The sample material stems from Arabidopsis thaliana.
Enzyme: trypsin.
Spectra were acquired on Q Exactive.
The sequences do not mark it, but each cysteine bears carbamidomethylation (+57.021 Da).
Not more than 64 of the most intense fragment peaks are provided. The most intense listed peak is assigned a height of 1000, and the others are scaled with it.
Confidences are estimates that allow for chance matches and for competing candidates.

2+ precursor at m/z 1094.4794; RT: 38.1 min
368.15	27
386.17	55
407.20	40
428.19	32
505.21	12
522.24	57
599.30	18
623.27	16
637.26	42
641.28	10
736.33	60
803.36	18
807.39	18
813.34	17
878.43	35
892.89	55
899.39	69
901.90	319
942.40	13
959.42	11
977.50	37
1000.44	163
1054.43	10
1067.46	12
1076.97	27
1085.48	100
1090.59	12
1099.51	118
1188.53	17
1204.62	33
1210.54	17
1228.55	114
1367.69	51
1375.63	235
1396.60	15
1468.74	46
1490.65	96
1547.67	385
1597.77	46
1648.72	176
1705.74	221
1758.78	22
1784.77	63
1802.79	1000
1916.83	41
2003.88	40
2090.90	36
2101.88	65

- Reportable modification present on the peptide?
  No, nothing to report.

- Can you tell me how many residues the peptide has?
  It contains 20 residues.

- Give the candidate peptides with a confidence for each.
  PSSNPGTGDFEVTYVDDTMR
Confidence: secure
Not ruled out: none

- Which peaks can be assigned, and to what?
  522.24: y(4), 637.26: y(5), 736.33: y(6), 899.39: y(7), 1000.44: y(8), 1099.51: y(9), 1228.55: y(10), 1375.63: y(11), 1490.65: y(12), 1547.67: y(13), 1648.72: y(14), 1705.74: y(15), 1802.79: y(16), 901.90: y(16)(2+), 1916.83: y(17), 2003.88: y(18), 2090.90: y(19), 386.17: b(4), 813.34: b(9), 1188.53: b(12), 505.21: y(4)-NH3, 1210.54: y(10)-H2O, 892.89: y(16)-H2O(2+), 368.15: b(4)-H2O, 942.40: b(10)-H2O, 1085.48: precursor-H2O(2+)

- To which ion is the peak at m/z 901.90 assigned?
  The peak at m/z 901.90 is y(16)(2+): the last 16 residues (PGTGDFEVTYVDDTMR), charge 2+.

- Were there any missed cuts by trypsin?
  Missed sites: 0.